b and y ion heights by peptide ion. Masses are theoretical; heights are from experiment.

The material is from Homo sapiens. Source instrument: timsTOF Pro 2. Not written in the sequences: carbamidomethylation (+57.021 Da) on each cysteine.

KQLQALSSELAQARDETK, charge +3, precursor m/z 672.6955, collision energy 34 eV
<pre>
248.1605: I = 53 y2,
257.1608: I = 51 b2,
360.1878: I = 53 y6^2,
370.2449: I = 39 b3,
377.2031: I = 5 y3,
516.2776: I = 68 y9^2,
549.8113: I = 54 b10^2,
569.3406: I = 40 b5,
624.3149: I = 57 y11^2,
648.3311: I = 5 y5,
667.8309: I = 76 y12^2,
682.4246: I = 29 b6,
719.3682: I = 46 y6,
724.3730: I = 48 y13^2,
759.8915: I = 36 y14^2,
762.9283: I = 69 b14^2,
769.4567: I = 33 b7,
820.4418: I = 57 b15^2,
823.9208: I = 64 y15^2,
847.4268: I = 57 y7,
880.4629: I = 100 y16^2,
884.9630: I = 40 b16^2,
918.4639: I = 35 y8,
935.4869: I = 42 b17^2,
944.4922: I = 58 y17^2,
985.5313: I = 27 b9,
1031.5480: I = 19 y9,
1098.6154: I = 22 b10,
1169.6525: I = 17 b11,
1297.7111: I = 25 b12,
1639.8762: I = 31 b15
</pre>

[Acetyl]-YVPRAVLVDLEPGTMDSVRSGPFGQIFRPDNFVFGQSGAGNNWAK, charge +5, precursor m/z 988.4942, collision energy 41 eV
<pre>
404.2292: I = 40 y3,
421.2502: I = 88 b7^2,
452.7172: I = 75 y9^2,
470.7844: I = 42 b8^2,
516.7465: I = 72 y10^2,
545.2573: I = 66 y11^2,
584.8399: I = 100 b10^2,
618.7914: I = 41 y12^2,
649.3611: I = 39 b11^2,
689.3365: I = 58 y6,
728.4090: I = 67 b6,
760.3737: I = 46 y7,
776.9221: I = 34 b14^2,
817.3951: I = 73 y8,
841.4930: I = 31 b7,
904.4272: I = 56 y9,
940.5615: I = 40 b8,
943.4719: I = 49 b17^2,
993.0060: I = 10 b18^2,
1032.4857: I = 23 y10,
1055.5884: I = 69 b9,
1056.5060: I = 19 y19^2,
1089.5072: I = 26 y11,
1114.5726: I = 73 b20^2,
1168.6725: I = 32 b10,
1205.5880: I = 29 y22^2,
1236.5756: I = 23 y12,
1297.7151: I = 64 b11,
1335.6440: I = 42 y13,
1451.7893: I = 54 b13
</pre>

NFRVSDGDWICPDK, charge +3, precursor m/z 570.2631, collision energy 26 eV
<pre>
262.1397: I = 12 y2,
316.6573: I = 68 y5^2,
359.1925: I = 66 y3,
409.6969: I = 81 y6^2,
418.2197: I = 21 b3,
446.2014: I = 75 b8^2,
519.2231: I = 86 y4,
539.2410: I = 48 b9^2,
604.3202: I = 49 b5,
632.3073: I = 100 y5,
675.7984: I = 39 b11^2,
719.3471: I = 31 b6,
724.3354: I = 48 y12^2,
776.3686: I = 6 b7,
797.8696: I = 57 y13^2,
818.3865: I = 36 y6,
891.3955: I = 70 b8,
933.4135: I = 29 y7,
990.4349: I = 33 y8,
1077.4749: I = 16 b9
</pre>

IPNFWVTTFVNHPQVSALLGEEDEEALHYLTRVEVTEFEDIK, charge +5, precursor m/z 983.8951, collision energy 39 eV
<pre>
260.1969: I = 29 y2,
325.1870: I = 49 b3,
472.2554: I = 51 b4,
733.3803: I = 53 y12^2,
757.4032: I = 54 b6,
858.4509: I = 50 b7,
881.4251: I = 100 y7,
939.9835: I = 60 y15^2,
969.9967: I = 40 b17^2,
980.4935: I = 75 y8,
996.5255: I = 83 y16^2,
1026.5387: I = 82 b18^2,
1083.0808: I = 56 b19^2,
1096.5653: I = 50 y18^2,
1111.5914: I = 56 b20^2
</pre>